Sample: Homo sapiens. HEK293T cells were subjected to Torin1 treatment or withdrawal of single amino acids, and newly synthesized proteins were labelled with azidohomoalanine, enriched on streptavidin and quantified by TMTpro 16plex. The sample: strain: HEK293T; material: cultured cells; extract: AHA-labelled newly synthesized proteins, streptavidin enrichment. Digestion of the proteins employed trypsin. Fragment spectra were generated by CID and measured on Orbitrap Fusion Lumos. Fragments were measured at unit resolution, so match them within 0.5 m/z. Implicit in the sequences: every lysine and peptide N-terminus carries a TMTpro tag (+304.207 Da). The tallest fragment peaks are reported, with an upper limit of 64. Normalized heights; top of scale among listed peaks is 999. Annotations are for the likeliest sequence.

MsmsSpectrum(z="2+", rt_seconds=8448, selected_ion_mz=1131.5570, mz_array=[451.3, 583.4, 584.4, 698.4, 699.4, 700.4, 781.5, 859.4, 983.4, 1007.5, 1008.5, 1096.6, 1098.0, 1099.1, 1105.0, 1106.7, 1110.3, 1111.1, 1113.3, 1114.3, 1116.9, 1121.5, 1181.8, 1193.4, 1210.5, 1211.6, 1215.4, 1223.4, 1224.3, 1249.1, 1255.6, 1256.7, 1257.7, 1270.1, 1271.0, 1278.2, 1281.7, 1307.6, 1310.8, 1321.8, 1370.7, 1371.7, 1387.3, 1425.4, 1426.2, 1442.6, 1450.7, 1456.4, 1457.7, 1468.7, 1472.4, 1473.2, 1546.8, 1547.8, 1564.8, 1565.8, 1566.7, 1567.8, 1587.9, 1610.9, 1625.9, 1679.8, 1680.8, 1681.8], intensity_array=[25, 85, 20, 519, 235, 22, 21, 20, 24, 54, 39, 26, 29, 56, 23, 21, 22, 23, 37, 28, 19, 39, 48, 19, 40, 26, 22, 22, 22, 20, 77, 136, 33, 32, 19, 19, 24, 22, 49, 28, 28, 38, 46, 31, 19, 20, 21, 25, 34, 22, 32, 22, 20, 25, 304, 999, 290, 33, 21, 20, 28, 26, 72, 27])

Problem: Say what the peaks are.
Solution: 583.4 is b2; 584.4 is b2 iso1; 698.4 is b3; 699.4 is y5; 700.4 is y5 iso1; 1007.5 is b6; 1008.5 is b6 iso1; 1255.6 is y9; 1321.8 is b8; 1370.7 is y10; 1547.8 is y12-NH3; 1564.8 is y12; 1679.8 is y13

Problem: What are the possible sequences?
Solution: YDDPPDWQEILTYFR - near certain